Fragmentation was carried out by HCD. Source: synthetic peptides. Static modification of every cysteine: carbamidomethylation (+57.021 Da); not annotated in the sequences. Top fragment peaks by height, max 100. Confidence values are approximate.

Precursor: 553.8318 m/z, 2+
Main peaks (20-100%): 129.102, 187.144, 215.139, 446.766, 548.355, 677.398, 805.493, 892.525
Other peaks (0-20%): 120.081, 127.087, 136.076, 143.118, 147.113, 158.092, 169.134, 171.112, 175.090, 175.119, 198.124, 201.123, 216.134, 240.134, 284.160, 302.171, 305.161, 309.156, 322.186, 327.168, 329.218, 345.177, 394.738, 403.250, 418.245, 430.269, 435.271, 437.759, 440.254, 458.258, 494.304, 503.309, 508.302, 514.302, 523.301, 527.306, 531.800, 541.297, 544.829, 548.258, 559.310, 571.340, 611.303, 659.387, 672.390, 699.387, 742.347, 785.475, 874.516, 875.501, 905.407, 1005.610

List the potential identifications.
TLSKEILFR (prob. 99%)

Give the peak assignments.
120.08 is Imm-F, 158.09 is y1-NH3, 175.12 is y1, 187.14 is a2, 198.12 is internal SK-H2O, 201.12 is internal LS, 215.14 is b2, 216.13 is internal SK, 284.16 is b3-H2O, 302.17 is b3, 305.16 is y2-NH3, 322.19 is y2, 327.17 is internal SKE-H2O, 329.22 is internal LSK, 345.18 is internal SKE, 394.74 is y6-NH3++, 403.25 is y6++, 418.25 is y3-NH3, 430.27 is b4, 435.27 is y3, 437.76 is y7-H2O++, 446.77 is y7++, 458.26 is b8-NH3++, 494.30 is y8-H2O++, 503.31 is y8++, 541.30 is b5-H2O, 544.83 is prec-H2O++, 548.36 is y4, 559.31 is b5, 659.39 is y5-H2O, 672.39 is b6, 677.40 is y5, 785.48 is b7, 805.49 is y6, 874.52 is y7-H2O, 875.50 is y7-NH3, 892.53 is y7, 1005.61 is y8

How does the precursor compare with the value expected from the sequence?
That is an error of -0.4 ppm, since the calculated m/z is 553.8320.

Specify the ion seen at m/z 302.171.
The ion b3 accounts for m/z 302.171: the first 3 residues (TLS), charge 1+.

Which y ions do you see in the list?
y1, y2, y3, y4, y5, y6, y7 and y8.